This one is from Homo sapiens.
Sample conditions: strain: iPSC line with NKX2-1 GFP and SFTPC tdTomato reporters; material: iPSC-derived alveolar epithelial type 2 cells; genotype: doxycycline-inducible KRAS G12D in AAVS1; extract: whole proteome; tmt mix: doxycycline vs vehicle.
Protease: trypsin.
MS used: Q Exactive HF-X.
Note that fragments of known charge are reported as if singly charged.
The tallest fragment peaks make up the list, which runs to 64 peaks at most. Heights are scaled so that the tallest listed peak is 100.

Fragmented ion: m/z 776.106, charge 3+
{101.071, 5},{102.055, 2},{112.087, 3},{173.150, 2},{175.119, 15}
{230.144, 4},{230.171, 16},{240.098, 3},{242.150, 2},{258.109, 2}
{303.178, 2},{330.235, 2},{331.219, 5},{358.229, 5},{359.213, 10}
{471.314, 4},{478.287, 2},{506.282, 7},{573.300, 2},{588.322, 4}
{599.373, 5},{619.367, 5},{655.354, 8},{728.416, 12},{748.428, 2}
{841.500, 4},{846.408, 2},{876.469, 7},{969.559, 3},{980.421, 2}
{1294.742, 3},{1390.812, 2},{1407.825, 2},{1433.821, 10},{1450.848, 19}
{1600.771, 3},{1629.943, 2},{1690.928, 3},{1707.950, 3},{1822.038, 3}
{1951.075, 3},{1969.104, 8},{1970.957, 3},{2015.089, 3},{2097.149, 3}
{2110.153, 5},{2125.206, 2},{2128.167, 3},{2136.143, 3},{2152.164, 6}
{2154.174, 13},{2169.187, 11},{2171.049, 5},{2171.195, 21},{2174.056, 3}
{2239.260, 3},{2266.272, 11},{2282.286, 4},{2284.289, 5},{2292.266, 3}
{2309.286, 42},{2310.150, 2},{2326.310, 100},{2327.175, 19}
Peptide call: (tmt)-EFIQEPAK(tmt)NRPGPQTR
Estimated probability: 90%
Modifications: a TMT 6/10/11-plex tag on the N-terminus and a TMT 6/10/11-plex tag on K8
Calculated monoisotopic mass: 2325.2959 Da
Intensity explained: 47%
Cleavages seen: 6 of 15
From protein: Protein arginine N-methyltransferase 5 (PRMT5, O14744)
Position in protein: 53-68
Order not shown by the fragments: Q4-E5, P6-R10, P11-T15
What each peak is: {"101.071": "Q immonium", "102.055": "E immonium", "112.087": "R-NH3 immonium", "175.119": "y1", "230.171": "cleaved tag", "331.219": "a1", "359.213": "b1", "478.287": "a2", "506.282": "b2", "619.367": "b3", "655.354": "y6", "876.469": "b5", "1433.821": "y11-NH3", "1450.848": "y11", "1690.928": "y13-NH3", "1707.950": "y13", "1951.075": "y15-NH3", "2326.310": "p"}